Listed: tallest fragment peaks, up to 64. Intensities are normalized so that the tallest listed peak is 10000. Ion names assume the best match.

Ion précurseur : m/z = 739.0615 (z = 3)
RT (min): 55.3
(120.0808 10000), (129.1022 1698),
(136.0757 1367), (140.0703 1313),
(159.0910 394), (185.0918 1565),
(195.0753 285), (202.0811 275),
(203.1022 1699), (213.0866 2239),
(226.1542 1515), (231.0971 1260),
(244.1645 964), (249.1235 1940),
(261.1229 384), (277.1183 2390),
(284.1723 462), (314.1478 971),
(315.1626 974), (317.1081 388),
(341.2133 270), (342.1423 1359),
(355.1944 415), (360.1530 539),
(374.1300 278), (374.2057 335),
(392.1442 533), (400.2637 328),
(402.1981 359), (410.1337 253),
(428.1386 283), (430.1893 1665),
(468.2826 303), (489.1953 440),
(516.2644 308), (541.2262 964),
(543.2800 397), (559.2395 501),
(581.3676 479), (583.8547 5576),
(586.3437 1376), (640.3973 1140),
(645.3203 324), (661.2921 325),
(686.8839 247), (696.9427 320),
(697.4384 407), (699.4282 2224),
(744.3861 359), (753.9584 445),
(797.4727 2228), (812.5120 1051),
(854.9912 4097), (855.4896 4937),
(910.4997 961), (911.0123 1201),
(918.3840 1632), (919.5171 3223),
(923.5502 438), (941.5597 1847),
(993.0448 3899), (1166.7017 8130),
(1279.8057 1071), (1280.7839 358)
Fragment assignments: 120.0808: imm(F) | 129.1022: y1-H2O | 159.0910: imm(W) | 202.0811: int SN | 203.1022: a2 | 213.0866: b2-H2O | 226.1542: y2-H2O | 231.0971: b2 | 244.1645: y2 | 249.1235: int TF | 277.1183: int FE | 317.1081: int DSN | 355.1944: int PKE | 360.1530: b3-H2O | 392.1442: int FED | 400.2637: y3 | 430.1893: int DSNL | 468.2826: int IPKE | 489.1953: b4-H2O | 581.3676: int PKEIL | 583.8547: y9^2 | 586.3437: y4 | 640.3973: y10^2 | 696.9427: y11^2 | 697.4384: y11^2 13C | 699.4282: y5 | 753.9584: y12^2 | 797.4727: y13^2 | 812.5120: y6 | 854.9912: y14^2 | 855.4896: y14^2 13C | 910.4997: y15-H2O^2 | 918.3840: b8-H2O | 919.5171: y15^2 | 923.5502: y7-H2O | 941.5597: y7 | 993.0448: y16^2 | 1166.7017: y9
Match: ETFEDSNLIPKEILWRPK
Confidence in the match: 99%
Calculated monoisotopic mass: 2214.1685 Da; Intensity explained: 82%; Species: Homo sapiens

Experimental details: The sample was taken from Homo sapiens. Proteolytic enzyme: trypsin. Method used for fragmentation: HCD.